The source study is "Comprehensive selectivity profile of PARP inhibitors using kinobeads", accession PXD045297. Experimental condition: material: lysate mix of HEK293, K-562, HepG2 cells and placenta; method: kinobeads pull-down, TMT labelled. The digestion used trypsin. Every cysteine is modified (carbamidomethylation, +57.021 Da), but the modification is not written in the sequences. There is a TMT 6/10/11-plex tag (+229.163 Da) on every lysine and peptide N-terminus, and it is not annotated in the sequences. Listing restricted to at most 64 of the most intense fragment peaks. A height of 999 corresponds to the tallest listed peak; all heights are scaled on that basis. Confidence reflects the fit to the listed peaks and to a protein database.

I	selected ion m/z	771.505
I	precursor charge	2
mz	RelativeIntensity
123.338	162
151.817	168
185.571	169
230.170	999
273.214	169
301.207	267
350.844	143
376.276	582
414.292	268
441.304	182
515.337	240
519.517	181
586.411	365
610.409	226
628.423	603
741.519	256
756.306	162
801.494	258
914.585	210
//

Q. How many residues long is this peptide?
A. The peptide has 11 residues.

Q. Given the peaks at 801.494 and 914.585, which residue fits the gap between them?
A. The gap is 113.091, which matches leucine or isoleucine (L/I), residue mass 113.084.

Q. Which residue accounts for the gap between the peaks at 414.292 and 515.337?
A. The spacing comes out at 101.045. That corresponds to threonine (T), residue mass 101.048.

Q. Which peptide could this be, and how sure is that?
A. ALTLIAGSPLK (confidence 99%)

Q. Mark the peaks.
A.
230.17,whole tag
628.42,b_4
376.28,y_1
586.41,y_3
414.29,b_2
301.21,b_1
801.49,y_6
515.34,b_3
610.41,b_4-H2O
914.59,y_7
441.30,int LTLI
273.21,a_1

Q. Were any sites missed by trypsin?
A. No missed cleavages.